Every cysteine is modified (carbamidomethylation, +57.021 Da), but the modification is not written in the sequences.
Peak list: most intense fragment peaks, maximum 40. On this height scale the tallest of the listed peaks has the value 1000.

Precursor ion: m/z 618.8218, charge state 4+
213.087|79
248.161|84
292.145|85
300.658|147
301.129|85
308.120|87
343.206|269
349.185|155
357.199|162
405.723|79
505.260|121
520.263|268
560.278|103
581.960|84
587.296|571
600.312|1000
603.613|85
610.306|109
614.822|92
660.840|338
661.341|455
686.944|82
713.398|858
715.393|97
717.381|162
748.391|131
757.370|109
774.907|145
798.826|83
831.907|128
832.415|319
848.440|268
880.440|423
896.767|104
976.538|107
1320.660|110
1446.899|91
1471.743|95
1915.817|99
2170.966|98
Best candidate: KREADLPDNITNEKTEIEQTK (prob. 0.99)
Formula: C103H174N30O40
Theoretical neutral mass: 2471.2504 Da
Share of listed intensity explained: 70%
Measured neutral mass: 2471.258 Da
Ion assignments:
213.087|79 (internal PD)
248.161|84 (y2)
292.145|85 (b5-17(2+))
300.658|147 (b5(2+))
301.129|85 (?)
308.120|87 (?)
343.206|269 (?)
349.185|155 (?)
357.199|162 (b6(2+))
405.723|79 (b7(2+))
505.260|121 (y4)
520.263|268 (b9(2+))
560.278|103 (?)
581.960|84 (?)
587.296|571 (y15(3+))
600.312|1000 (b5)
603.613|85 (?)
610.306|109 (y10(2+))
614.822|92 (?)
660.840|338 (y11(2+))
661.341|455 (y11(2+)+i)
686.944|82 (?)
713.398|858 (b6)
715.393|97 (?)
717.381|162 (y12(2+))
748.391|131 (?)
757.370|109 (?)
774.907|145 (?)
798.826|83 (?)
831.907|128 (y14(2+))
832.415|319 (?)
848.440|268 (y7)
880.440|423 (y15(2+))
896.767|104 (?)
976.538|107 (y8)
1320.660|110 (y11)
1446.899|91 (?)
1471.743|95 (?)
1915.817|99 (?)
2170.966|98 (?)

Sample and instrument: Material from Homo sapiens was analysed. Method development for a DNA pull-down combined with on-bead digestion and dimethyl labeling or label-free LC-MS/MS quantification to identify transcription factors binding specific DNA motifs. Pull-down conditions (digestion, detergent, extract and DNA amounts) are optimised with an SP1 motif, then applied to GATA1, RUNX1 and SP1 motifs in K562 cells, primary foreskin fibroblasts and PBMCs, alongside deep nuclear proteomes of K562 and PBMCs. The proteins had been digested by trypsin. The method of fragmentation was HCD.